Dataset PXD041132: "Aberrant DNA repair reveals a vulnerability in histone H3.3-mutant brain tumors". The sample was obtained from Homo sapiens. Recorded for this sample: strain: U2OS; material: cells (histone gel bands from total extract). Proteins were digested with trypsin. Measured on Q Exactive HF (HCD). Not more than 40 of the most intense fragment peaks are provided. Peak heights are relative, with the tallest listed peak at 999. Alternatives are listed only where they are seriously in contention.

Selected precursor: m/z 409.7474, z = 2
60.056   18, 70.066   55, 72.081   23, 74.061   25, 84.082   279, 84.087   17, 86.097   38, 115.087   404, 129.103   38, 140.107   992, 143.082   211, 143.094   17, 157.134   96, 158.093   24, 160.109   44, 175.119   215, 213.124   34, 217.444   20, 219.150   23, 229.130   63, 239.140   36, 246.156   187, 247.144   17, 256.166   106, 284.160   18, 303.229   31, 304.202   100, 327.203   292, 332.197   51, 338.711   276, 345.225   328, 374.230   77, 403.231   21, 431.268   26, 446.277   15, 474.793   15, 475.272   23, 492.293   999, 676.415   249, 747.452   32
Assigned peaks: 175.119 is y1, 246.156 is y2, 345.225 is y3, 492.293 is y4, 676.415 is y5, 338.711 is y5^2+, 747.452 is y6, 374.230 is y6^2+, 143.082 is b2, 327.203 is b3, 158.093 is y1-NH3, 229.130 is y2-NH3, 115.087 is a2, 219.150 is internal FV-CO, 247.144 is internal FV, 256.166 is internal AK[+56.0262], 304.202 is internal K[+56.0262]F-CO, 332.197 is internal K[+56.0262]F, 431.268 is internal K[+56.0262]FV, 72.081 is immonium V
Matches:
1. AAK[+56.0262]FVAR: 0.90
Calculated mass: 817.4810 Da
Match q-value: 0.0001
Source protein: Coatomer subunit beta' (COPB2, P35606)
Position in protein: 62-68
Protein's organism: Homo sapiens
Neutral mass: 817.480 Da
Order not fixed by the main ion series: none